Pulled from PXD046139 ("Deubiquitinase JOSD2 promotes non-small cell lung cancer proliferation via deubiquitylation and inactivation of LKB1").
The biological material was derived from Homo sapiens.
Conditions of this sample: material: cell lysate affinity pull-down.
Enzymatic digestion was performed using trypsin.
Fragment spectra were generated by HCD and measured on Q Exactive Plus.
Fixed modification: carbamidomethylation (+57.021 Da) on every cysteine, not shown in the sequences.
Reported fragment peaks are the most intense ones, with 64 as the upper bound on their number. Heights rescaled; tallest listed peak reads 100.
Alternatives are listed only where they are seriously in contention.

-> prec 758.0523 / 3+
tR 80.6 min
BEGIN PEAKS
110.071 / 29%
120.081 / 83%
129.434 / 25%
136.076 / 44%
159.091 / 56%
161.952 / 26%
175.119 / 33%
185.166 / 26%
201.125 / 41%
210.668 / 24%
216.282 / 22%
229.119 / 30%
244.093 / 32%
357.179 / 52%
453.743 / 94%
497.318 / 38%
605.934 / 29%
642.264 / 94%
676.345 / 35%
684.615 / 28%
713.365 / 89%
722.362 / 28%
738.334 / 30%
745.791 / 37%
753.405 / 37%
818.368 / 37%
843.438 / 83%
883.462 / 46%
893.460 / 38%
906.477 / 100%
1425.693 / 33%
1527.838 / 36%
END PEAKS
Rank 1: LDQMVFIWENIHTLVEER
Confidence in the match: fairly high
Alternatives: none in contention
Explained intensity: 40%
Bond coverage: 6 of 17
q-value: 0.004
Protein match: Dystonin (DST, Q03001)
Taxon: Homo sapiens
Peak identities: 110.071 is immonium H | 120.081 is immonium F | 159.091 is immonium W | 175.119 is y1 | 201.125 is a2 | 229.119 is b2 | 357.179 is b3 | 713.365 is y11^2+ | 843.438 is y13^2+ | 883.462 is y7 | 1425.693 is y11